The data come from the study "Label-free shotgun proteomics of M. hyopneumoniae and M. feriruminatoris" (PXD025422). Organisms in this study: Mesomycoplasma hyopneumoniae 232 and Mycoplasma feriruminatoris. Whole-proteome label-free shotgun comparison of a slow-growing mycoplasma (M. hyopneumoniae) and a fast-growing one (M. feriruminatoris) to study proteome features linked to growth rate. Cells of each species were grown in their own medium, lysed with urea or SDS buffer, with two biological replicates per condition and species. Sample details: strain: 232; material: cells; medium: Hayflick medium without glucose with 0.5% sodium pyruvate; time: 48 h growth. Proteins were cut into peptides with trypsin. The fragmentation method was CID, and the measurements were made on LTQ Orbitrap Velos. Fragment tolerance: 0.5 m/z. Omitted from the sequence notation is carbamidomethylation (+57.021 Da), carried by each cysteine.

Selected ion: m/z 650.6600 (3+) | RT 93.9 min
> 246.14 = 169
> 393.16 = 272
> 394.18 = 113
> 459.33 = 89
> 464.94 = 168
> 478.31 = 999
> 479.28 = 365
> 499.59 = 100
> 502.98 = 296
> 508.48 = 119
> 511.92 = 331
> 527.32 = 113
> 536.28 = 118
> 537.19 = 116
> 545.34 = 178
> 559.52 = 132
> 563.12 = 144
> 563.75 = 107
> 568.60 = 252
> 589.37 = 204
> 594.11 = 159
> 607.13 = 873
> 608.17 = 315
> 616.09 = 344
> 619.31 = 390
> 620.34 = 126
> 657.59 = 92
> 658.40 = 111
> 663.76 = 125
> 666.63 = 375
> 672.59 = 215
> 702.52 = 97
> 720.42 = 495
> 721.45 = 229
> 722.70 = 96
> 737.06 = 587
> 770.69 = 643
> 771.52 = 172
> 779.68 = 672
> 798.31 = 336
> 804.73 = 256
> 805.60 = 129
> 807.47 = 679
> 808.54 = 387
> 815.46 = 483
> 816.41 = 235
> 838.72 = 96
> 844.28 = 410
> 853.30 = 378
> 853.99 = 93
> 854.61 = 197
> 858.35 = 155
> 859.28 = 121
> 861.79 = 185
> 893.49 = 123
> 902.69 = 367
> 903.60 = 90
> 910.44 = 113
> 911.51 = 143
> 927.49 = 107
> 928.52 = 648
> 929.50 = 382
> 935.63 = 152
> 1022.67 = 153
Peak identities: y4 = 478.31, y6 +LE = 720.42, y7 +S = 807.47, y8 +Q = 935.63, y9 +S = 1022.67, y9++ = 511.92, y10++ +I = 568.60, y12++ +PV = 666.63, y14++ +PE = 779.68, y15++ +F = 853.30, b2 +MN = 246.14, b3 +F = 393.16, b5 +PE = 619.31, b7 +PV = 815.46, b8 +I = 928.52, b8++ = 464.94, b9++ +S = 508.48, b11++ +QS = 616.09, b12++ +L = 672.59, b13++ +E = 737.06, b16++ +PFS = 902.69, y5-H2O = 589.37, b16-H2O++ = 893.49, b8-H2O or y16++ = 910.44, y4 M+1 = 479.28, b5 M+1 = 620.34, y6 M+1 = 721.45, y7 M+1 = 808.54, b7 M+1 = 816.41, b8 M+1 = 929.50
First choice: MNFPEPVISQSLEPFSK, probability 99%
Mods: none
Calculated mass: 1948.9605 Da
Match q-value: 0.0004
Protein: Elongation factor G (fusA, Q601W8)
Location: 399-415
Protein's organism: Mesomycoplasma hyopneumoniae
Neutral mass: 1948.958 Da
Order not shown by the fragments: M1-N2, P4-E5, P6-V7, P14-S16